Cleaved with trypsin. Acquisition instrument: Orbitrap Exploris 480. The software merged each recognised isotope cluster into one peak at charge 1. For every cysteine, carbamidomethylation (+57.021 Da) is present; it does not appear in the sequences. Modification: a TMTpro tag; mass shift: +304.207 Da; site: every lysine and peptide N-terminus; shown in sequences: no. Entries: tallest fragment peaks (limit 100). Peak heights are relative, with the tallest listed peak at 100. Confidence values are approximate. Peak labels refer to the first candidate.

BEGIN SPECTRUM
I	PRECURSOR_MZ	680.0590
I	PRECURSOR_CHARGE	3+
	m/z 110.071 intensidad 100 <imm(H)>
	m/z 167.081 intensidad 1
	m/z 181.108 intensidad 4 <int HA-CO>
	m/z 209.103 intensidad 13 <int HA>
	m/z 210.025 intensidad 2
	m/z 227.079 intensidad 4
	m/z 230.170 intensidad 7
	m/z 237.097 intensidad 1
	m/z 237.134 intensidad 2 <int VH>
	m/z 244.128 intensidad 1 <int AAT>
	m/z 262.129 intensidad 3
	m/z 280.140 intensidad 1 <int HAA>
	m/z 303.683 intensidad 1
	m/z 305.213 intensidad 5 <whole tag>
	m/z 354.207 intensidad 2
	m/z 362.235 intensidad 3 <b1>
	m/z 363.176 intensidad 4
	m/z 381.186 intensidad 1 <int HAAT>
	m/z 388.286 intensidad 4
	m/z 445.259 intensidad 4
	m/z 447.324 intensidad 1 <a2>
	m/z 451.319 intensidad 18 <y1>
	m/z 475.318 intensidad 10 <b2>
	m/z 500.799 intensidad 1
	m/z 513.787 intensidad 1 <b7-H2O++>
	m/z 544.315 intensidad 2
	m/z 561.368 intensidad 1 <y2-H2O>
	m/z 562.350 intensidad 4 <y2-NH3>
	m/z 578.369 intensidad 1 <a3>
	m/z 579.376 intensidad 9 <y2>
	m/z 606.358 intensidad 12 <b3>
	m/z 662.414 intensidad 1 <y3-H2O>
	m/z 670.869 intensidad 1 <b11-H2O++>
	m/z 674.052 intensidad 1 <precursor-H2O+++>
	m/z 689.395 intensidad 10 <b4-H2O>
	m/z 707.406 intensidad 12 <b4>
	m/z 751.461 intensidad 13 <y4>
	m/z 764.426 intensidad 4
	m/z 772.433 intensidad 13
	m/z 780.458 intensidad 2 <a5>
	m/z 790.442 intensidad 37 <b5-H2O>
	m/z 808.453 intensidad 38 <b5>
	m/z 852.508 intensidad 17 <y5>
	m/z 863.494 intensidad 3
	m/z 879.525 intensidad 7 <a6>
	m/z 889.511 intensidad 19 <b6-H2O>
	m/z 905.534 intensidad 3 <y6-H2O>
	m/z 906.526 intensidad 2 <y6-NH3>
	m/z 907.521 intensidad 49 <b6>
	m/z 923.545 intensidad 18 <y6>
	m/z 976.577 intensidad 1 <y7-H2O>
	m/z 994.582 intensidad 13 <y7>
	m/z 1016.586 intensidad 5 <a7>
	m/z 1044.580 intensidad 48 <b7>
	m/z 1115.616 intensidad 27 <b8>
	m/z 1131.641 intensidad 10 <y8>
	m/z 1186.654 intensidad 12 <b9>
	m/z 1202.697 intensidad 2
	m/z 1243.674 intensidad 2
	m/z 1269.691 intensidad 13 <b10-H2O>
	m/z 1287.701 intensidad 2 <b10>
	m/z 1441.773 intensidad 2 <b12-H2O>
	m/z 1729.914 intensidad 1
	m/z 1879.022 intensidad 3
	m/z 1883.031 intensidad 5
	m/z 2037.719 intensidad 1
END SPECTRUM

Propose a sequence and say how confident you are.
GLMTTVHAATATQK
P(correct): 99%

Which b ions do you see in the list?
b1, b2, b3, b4, b5, b6, b7, b8, b9 and b10.